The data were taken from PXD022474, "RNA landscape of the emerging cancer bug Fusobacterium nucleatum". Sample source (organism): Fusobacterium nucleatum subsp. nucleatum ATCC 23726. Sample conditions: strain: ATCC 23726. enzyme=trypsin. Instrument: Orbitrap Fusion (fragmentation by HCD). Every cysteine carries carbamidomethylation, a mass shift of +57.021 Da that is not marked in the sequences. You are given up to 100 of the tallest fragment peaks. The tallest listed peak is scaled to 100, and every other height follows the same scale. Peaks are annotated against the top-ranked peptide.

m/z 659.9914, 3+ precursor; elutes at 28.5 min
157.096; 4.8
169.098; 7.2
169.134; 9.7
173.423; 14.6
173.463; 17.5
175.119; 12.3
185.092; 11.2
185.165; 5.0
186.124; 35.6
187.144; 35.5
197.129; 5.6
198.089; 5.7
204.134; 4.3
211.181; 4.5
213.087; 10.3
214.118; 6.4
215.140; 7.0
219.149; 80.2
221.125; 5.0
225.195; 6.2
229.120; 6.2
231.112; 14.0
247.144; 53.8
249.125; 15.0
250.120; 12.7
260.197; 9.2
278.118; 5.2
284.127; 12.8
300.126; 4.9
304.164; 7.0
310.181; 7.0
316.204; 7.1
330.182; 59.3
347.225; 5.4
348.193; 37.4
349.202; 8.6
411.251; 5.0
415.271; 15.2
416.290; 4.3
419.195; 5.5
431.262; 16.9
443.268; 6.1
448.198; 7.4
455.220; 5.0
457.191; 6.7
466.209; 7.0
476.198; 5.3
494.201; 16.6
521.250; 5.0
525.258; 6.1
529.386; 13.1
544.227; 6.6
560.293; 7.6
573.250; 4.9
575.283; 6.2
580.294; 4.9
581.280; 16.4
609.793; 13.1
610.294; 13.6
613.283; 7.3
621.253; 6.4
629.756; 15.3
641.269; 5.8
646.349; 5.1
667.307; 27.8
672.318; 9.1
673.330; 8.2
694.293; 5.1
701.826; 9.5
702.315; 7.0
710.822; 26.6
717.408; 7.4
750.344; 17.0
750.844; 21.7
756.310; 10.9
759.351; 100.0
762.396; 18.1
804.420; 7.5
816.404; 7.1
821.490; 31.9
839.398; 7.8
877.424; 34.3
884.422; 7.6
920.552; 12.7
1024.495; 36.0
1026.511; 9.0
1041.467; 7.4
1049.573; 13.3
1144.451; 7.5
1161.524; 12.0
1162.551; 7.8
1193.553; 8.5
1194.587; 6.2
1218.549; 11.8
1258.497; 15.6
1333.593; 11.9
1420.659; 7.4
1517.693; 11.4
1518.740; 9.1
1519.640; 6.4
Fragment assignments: 260.197 is y2 +IK, 431.262 is y4 +GN, 762.396 is y7 +TTE, 877.424 is y8 +D, 1024.495 is y9 +F, 581.280 is y10++ +H, 609.793 is y11++ +G, 1333.593 is y12 +N[Deamidated], 667.307 is y12++, 710.822 is y13++ +S, 1517.693 is y14 +P, 759.351 is y14++, 247.144 is b2 +VF, 348.193 is b3 +T, 701.826 is y13-H2O++, 702.315 is y13-NH3++, 750.344 is y14-H2O++, 750.844 is y14-NH3++, 330.182 is b3-H2O, 443.268 is b4-H2O, 219.149 is a2, 157.096 is PS-CO internal, 185.092 is PS internal, 187.144 is TI-CO internal, 197.129 is TI-H2O internal, 215.140 is TI internal, 231.112 is FT-H2O internal, 249.125 is FT internal, 494.201 is PSN[Deamidated]GH internal, 641.269 is PSN[Deamidated]GHF internal, 610.294 is y11++ isotope
ID: VFTIPSN[Deamidated]GHFDTTEGNIK
Probability correct: 98%
Other possibilities: nothing close
Mods: deamidation on N7
Formula: C88H132N22O30
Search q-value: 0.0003
Source protein: Beta-eliminating lyase (tnaA, D5RF17)
Location: 171-188
Order not fixed by the main ion series: V1-F2, T12-E14, G15-N16, I17-K18